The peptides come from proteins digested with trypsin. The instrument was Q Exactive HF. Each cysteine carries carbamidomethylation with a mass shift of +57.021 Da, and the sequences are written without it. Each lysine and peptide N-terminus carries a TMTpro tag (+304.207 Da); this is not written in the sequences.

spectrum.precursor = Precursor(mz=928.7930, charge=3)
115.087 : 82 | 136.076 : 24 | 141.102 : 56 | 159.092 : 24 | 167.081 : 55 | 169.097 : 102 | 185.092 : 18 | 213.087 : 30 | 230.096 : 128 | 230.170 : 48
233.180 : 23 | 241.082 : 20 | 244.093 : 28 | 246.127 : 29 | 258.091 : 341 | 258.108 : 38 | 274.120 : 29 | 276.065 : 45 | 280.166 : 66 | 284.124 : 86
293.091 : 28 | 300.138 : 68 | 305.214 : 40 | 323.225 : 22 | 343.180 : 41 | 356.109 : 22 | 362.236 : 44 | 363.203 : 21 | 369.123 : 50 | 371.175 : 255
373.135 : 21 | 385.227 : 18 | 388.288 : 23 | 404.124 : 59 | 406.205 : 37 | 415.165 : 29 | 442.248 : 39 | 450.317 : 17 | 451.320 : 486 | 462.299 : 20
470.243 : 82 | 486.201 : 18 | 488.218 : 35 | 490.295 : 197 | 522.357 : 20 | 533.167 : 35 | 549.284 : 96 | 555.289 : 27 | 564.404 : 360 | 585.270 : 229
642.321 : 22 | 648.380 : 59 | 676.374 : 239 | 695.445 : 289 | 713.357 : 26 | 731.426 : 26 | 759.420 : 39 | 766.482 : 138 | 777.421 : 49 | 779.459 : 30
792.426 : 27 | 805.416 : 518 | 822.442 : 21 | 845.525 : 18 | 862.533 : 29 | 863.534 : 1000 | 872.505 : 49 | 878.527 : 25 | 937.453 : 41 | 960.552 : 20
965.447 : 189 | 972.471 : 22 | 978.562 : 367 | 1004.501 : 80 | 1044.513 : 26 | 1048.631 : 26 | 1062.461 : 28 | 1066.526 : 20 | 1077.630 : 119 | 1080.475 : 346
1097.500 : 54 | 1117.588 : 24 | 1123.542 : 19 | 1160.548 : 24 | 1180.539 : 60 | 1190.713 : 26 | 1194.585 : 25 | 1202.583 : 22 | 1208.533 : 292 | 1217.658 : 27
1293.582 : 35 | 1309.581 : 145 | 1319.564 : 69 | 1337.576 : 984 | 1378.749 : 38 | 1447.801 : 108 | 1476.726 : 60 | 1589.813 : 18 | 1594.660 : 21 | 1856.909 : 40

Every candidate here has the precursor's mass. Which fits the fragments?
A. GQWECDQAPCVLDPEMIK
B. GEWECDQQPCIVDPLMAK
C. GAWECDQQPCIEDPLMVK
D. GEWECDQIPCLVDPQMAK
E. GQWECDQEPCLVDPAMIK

Final answer: E, GQWECDQEPCLVDPAMIK. b and y ions that find a matching peak: 10 for A, 11 for B, 2 for C, 3 for D and 18 for E.

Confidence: 0.99
Peaks accounted for:
* 863.534 = y5
* 1337.576 = b8
* 805.416 = b4
* 451.320 = y1
* 978.562 = y6
* 564.404 = y2
* 1080.475 = b6
* 258.091 = PC internal
* 1208.533 = b7
* 695.445 = y3
* 371.175 = PCL internal
* 676.374 = b3
* 585.270 = PCLVD internal
* 490.295 = b2
* 965.447 = b5
* 1309.581 = a8
* 766.482 = y4
* 230.096 = PC-CO internal
* 1077.630 = y7
* 1447.801 = y10
* 169.097 = PA internal
* 284.124 = DPA internal
* 470.243 = PCLV internal
* 1319.564 = b8-H2O
* 300.138 = PAM internal
* 1180.539 = a7
* 648.380 = a3
* 404.124 = CDQ internal
* 141.102 = PA-CO internal
* 777.421 = a4
* 276.065 = CD internal
* 362.236 = b1
* 937.453 = a5
* 305.214 = tag ion
* 258.108 = QE internal
* 533.167 = ECDQ internal
* 488.218 = CLVD internal
* 213.087 = DP internal
* 415.165 = DPAM internal
* 246.127 = CL-CO internal
* 274.120 = CL internal
* 244.093 = DQ internal
* 1062.461 = b6-H2O
* 1190.713 = y8
* 159.092 = W immonium
* 1594.660 = b10
* 373.135 = DQE internal
* 462.299 = a2
* 960.552 = y6-H2O
* 185.092 = DP-CO internal